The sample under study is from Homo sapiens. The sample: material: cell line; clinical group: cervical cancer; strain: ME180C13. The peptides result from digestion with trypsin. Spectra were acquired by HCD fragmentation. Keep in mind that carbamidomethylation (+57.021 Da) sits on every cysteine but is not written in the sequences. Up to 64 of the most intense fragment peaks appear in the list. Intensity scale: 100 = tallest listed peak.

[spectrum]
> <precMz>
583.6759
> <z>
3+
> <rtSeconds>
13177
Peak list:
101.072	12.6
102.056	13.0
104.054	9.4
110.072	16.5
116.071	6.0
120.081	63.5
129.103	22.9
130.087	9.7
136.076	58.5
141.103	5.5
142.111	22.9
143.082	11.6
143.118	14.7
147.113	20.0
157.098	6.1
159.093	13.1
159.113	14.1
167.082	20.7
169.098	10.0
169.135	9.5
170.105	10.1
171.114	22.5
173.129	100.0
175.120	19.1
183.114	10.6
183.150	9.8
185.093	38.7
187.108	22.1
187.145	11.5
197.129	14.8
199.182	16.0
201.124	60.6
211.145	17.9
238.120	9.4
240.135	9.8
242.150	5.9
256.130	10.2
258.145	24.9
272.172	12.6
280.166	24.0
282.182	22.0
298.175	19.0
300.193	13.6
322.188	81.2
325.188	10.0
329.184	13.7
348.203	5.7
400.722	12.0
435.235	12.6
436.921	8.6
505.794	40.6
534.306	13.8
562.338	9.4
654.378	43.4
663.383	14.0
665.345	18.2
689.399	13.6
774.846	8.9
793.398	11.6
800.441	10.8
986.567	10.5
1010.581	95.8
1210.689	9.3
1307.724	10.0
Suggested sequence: LSVAAPSIPLHILDFR 99%
Molecular formula: C82H133N21O21 | Error: +4.2 ppm | Source protein: Adhesion G protein-coupled receptor F4 (ADGRF4, Q8IZF3) | Location: 108-123 | Taxon: Homo sapiens | Residues the ladder does not order: L1-S2, P9-L10, I12-D14
Fragment annotation: imm. H = 110.072, imm. F = 120.081, internal AP-CO = 141.103, internal AA = 143.082, internal VA-CO = 143.118, internal PS-CO = 157.098, internal SV-CO = 159.113, internal PS-H2O = 167.082, internal AP = 169.098, internal VA = 171.114, a2 = 173.129, y1 = 175.120, b2-H2O = 183.114, internal IP-CO = 183.150, internal PS = 185.093, internal SV = 187.108, b2 = 201.124, internal IP = 211.145, internal APS-H2O = 238.120, internal AAP = 240.135, internal VAA = 242.150, internal APS = 256.130, internal SVA = 258.145, internal PSI-H2O = 280.166, b3-H2O = 282.182, internal PSI = 298.175, b3 = 300.193, y2 = 322.188, internal SVAA = 329.184, internal PLH = 348.203, y6++ = 400.722, y8++ = 505.794, y9++ = 562.338, y11++ = 654.378, y5 = 663.383, internal PLHILD = 689.399, y6 = 800.441, y8 = 1010.581, y10 = 1210.689